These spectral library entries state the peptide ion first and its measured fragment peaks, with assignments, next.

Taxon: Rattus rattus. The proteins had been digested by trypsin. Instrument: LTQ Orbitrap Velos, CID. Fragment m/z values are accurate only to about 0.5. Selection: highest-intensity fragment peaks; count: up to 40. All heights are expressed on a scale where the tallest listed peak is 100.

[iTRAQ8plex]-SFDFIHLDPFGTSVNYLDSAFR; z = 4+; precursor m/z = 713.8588
```
	322.38:11.26 = y(2)
	418.31:11.93
	480.27:65.33 = y(4)
	517.27:13.18
	526.41:13.37 = b(6)²⁺
	578.62:30.52
	584.60:15.34
	588.34:25.85
	595.33:100.00 = y(5)
	596.37:34.91 = y(5) 13C
	640.59:26.05 = b(8)²⁺
	655.48:15.93
	659.39:16.08
	762.66:23.66 = b(10)²⁺
	776.84:15.45
	791.27:15.26 = b(11)²⁺
	792.39:10.64
	812.59:16.30
	821.10:19.41
	832.81:28.78
	838.83:26.32
	841.73:33.64 = b(12)²⁺
	867.59:14.15
	871.56:28.39 = y(7)
	872.67:10.60 = y(7) 13C
	876.25:80.42 = b(13)-H2O²⁺
	877.15:13.49
	885.22:32.25 = b(13)²⁺
	893.77:11.18
	925.74:28.34 = b(14)-H2O²⁺
	934.55:15.31 = b(14)²⁺
	935.36:17.36
	968.54:11.15 = y(8)-NH3
	985.58:42.55 = y(8)
	986.61:25.29 = y(8) 13C
	991.88:53.47 = b(15)²⁺
	992.66:16.49
	1064.52:11.46
	1073.08:11.60 = b(16)²⁺
	1073.89:19.43
```
Confidence in the match: 99%

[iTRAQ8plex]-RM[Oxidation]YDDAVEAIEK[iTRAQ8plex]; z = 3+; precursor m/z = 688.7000
```
	411.86:10.00
	443.66:12.31 = b(4)²⁺
	451.41:48.34 = y(1)
	452.40:7.56 = y(1) 13C
	469.21:16.10
	469.96:6.85
	501.40:39.87 = b(5)²⁺
	504.94:15.60
	536.89:43.36 = b(6)²⁺
	554.49:14.58
	562.38:23.01 = y(2)-H2O
	563.35:12.73
	572.13:7.66
	580.39:64.94 = y(2)
	581.37:13.27 = y(2) 13C
	586.43:36.08 = b(7)²⁺
	618.99:25.56
	651.00:100.00 = b(8)²⁺
	651.88:8.65
	654.49:43.26
	661.68:7.18
	686.62:9.09 = b(9)²⁺
	693.51:20.15 = y(3)
	711.12:6.07
	743.12:34.45 = b(10)²⁺
	743.98:7.67
	764.57:33.67 = y(4)
	765.54:9.63 = y(4) 13C
	775.63:9.42
	807.67:28.76 = b(11)²⁺
	808.47:6.56
	848.67:6.12
	880.46:7.65
	881.16:9.22
	893.61:22.44 = y(5)
	894.60:6.51 = y(5) 13C
	902.62:8.22
	926.76:10.99
	1063.68:6.14 = y(7)
	1072.63:6.63 = b(6)
```
Confidence in the match: 99%

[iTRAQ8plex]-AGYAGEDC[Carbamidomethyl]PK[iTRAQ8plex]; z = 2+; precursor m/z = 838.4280
```
	375.30:12.12
	376.31:22.62 = b(1)
	389.29:10.20
	433.29:13.18 = b(2)
	451.32:37.67 = y(1)
	506.28:36.77
	548.34:25.59 = y(2)
	568.36:20.69 = a(3)
	596.36:33.23 = b(3)
	633.25:16.00
	651.56:9.14
	667.40:31.49 = b(4)
	690.39:14.03 = y(3)-H2O
	691.43:17.93 = y(3)-NH3
	707.50:11.54
	708.44:54.39 = y(3)
	709.42:17.96 = y(3) 13C
	724.42:12.27 = b(5)
	748.54:12.45
	766.53:44.53
	789.43:11.30
	794.53:11.05
	802.66:11.76
	853.51:12.99 = b(6)
	967.78:10.46
	968.54:100.00 = b(7)
	969.51:30.91 = b(7) 13C
	1009.53:24.51 = y(6)
	1080.54:18.75 = y(7)
	1128.44:24.44 = b(8)
	1243.62:15.98 = y(8)
	1300.59:23.55 = y(9)
	1301.57:13.05 = y(9) 13C
	1353.56:11.48
	1370.78:14.51
	1371.62:85.45
	1372.61:42.31
	1456.67:10.22
	1457.64:21.02
	1458.64:13.23
```
Confidence in the match: 99%